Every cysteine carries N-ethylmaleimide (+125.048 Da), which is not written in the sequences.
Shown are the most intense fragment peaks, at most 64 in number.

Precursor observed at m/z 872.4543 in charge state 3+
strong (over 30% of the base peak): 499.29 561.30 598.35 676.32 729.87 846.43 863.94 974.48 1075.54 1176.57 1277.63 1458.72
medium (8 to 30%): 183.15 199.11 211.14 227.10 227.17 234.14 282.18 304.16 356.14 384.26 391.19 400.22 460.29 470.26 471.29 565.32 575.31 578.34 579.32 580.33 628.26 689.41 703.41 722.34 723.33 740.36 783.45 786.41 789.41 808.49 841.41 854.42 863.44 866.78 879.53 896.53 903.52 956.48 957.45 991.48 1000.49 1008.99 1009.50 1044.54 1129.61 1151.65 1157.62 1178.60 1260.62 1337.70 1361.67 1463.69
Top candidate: RYAGLKPEELPTCESLKDTIAR (high)
Modifications: only the fixed ones
Molecular formula: C114H187N31O37S
Monoisotopic mass: 2614.3425 Da
Error: -0.5 ppm
Intensity explained: 25%
Backbone bonds with an ion: 9 of 21
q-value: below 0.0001
Protein match: Phosphoglycerate mutase 2 (Pgam2, P16290)
Order taken from the database: R1-K6, P7-E9, C13-E14, S15-L16, T19-R22
Fragment assignments: y12+ 1458.72, y12++ 729.87, b6+ 689.41, b10+ 1157.62, b10++ 579.32, p-NH3+++ 866.78, b9+ 1044.54, y8+ 903.52, y10+ 1260.62, y11+ 1361.67, y4+ 460.29, y13++ 786.41, int PEE 356.14, y6+ 703.41, y5+ 575.31

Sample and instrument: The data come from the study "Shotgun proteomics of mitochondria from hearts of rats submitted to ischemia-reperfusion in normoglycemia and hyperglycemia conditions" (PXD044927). Organism of origin: Rattus norvegicus. Proteins were cut into peptides with trypsin. Measured on Q Exactive HF.